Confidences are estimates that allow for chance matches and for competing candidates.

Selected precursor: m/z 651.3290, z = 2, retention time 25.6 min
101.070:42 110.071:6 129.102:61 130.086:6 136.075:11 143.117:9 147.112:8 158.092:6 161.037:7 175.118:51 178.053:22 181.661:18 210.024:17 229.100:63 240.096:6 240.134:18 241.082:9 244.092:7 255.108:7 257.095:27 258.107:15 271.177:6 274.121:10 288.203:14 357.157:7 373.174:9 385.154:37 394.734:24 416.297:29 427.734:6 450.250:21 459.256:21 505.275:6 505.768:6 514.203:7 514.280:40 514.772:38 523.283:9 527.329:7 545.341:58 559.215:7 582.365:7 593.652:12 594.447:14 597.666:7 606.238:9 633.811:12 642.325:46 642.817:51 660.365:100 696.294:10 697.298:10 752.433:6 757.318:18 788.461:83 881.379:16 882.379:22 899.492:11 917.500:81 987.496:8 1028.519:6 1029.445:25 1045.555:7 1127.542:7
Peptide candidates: unknown

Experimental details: Species of origin: Mus musculus. Sample details: material: keratinocytes; genotype: Cre-inducible TurboID-MAP3K1 transgenic. The sample was digested using trypsin. Recorded with HCD fragmentation (instrument: Orbitrap Eclipse).